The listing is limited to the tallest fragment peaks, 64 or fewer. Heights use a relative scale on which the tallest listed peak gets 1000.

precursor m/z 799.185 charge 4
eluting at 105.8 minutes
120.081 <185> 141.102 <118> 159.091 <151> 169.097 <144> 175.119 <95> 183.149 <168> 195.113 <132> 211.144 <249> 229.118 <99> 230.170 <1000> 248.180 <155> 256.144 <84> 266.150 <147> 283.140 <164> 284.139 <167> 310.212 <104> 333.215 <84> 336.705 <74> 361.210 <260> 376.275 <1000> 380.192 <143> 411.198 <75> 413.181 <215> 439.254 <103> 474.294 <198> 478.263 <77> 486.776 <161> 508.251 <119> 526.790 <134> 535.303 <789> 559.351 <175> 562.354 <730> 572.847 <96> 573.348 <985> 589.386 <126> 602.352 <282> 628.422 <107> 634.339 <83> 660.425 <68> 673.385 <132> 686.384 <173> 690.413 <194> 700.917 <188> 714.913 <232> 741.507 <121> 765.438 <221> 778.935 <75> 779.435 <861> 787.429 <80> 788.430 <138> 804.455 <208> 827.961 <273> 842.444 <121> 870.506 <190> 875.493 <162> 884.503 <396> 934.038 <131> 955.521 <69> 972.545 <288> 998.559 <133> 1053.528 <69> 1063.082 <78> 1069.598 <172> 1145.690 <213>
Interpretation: (tmt)-MIQWK(tmt)PWEPLVEEPPANQWK(tmt)
Confidence: almost certain, 99%
Lower-ranked matches: none close
PTMs: a TMT 6/10/11-plex tag on the N-terminus, a TMT 6/10/11-plex tag on K5 and a TMT 6/10/11-plex tag on K20 | Elemental formula: C143[13C]12H232N31[15N]3O36S | Matched intensity: 84% | Cleavages seen: 18 of 19 | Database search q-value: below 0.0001 | From protein: NADH dehydrogenase [ubiquinone] 1 alpha subcomplex subunit 5 (K9KEN6) | Position in protein: 94-113 | Observed mass: 3192.711 Da | Residues the ladder does not order: P6-W7
Identified fragments: PA-CO internal (141.10); imm(W) (159.09); PA internal (169.10); PL-CO internal (183.15); PP internal (195.11); PL internal (211.14); VE internal (229.12); intact tag (230.17); PW-CO internal (256.14); PPA internal (266.15); PAN internal (283.14); PW internal (284.14); PLV internal (310.21); a1 (333.22); b1 (361.21); y1 (376.28); PPAN internal (380.19); PANQ internal (411.20); PWE internal (413.18); EPLV internal (439.25); b2 (474.29); y6-NH3++ (478.26); y6++ (486.78); PPANQ internal (508.25); y7-NH3++ (526.79); y7++ (535.30); y2 (562.35); b5++ (573.35); b3 (602.35); y3-NH3 (673.39); y3 (690.41); b7++ (714.91); b8++ (779.44); y4-NH3 (787.43); b4 (788.43); y4 (804.46); b9++ (827.96); y5 (875.49); b10++ (884.50); b11++ (934.04); y6-NH3 (955.52); y6 (972.55); b12++ (998.56); b13++ (1063.08); y7 (1069.60); b5 (1145.69)

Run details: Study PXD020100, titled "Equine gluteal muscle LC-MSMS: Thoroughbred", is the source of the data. Material from Equus caballus was analysed. Experimental condition: strain: Thoroughbred; material: gluteus medius muscle; mixed groups: 5 RER-susceptible and 5 control horses in one TMT11 multiplex. The sample was digested using trypsin. What were the spectra measured on? Q Exactive HF.